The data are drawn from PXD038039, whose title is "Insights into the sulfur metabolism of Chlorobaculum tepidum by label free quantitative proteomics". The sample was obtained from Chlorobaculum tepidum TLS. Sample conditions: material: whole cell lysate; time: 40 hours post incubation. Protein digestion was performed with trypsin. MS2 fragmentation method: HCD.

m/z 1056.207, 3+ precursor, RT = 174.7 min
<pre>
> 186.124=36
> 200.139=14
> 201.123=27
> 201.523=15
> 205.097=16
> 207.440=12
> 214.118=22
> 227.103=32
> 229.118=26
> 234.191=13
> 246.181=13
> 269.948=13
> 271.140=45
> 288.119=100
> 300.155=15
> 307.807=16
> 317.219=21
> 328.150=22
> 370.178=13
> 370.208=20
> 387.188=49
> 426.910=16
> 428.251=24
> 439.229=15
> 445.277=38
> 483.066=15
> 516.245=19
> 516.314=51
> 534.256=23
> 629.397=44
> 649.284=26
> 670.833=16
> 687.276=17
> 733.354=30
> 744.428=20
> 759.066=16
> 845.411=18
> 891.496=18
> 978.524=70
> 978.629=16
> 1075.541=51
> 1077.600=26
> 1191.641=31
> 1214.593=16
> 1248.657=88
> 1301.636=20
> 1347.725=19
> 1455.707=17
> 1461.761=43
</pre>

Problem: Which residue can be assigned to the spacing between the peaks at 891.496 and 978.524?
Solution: Measured gap 87.028 versus residue mass 87.032: a match to serine (S).

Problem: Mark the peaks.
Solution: 288.119 is b3 | 1248.657 is y12 | 978.524 is y9 | 516.314 is y5 | 1075.541 is b10 | 387.188 is b4 | 271.140 is int GVN | 629.397 is y6 | 1461.761 is y14 | 445.277 is y4 | 186.124 is int VN-CO | 227.103 is int PE | 1191.641 is y11 | 201.123 is int EV-CO | 649.284 is b6 | 1077.600 is y10 | 229.118 is int EV | 428.251 is y4-NH3 | 534.256 is b5 | 328.150 is int PET | 214.118 is int VN | 317.219 is y3 | 1301.636 is b12 | 744.428 is y7 | 370.208 is int GVNV | 516.245 is b5-H2O | 1347.725 is y13 | 891.496 is y8 | 205.097 is int FG | 300.155 is int AEV | 200.139 is int AK | 246.181 is y2

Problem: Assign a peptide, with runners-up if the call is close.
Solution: SAEVFDLAKNPETFGVNVGNVSFDLAQAVK, very high